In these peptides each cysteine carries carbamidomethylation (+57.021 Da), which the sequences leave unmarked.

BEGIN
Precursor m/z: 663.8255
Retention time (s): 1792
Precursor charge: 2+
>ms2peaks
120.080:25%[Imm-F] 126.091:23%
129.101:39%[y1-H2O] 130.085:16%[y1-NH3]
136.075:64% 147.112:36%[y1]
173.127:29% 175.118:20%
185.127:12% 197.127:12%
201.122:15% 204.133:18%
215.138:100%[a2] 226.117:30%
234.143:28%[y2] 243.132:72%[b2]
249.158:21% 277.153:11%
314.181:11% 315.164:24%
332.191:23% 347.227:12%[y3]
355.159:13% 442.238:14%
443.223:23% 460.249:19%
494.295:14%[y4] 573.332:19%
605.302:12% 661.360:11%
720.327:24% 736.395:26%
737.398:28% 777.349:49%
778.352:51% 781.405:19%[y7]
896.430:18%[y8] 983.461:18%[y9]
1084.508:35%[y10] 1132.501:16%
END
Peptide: LETSDGTEFISK
Conf.: 99%
Modified residues: none
Molecular formula: C57H91N13O23
Neutral mass: 1325.636 Da
Termini: one end was not made by the enzyme

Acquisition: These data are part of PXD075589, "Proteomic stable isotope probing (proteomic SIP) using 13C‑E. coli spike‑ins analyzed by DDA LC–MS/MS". Conditions of this sample: organism: mouse gut microbiome with Escherichia coli spike-in; material: feces peptides spiked with E. coli peptides; treatment: 13C-labeled E. coli peptide spike-in; dose: 50 atom% 13C. Enzyme used for proteolysis: trypsin. These are HCD spectra acquired on Orbitrap Fusion.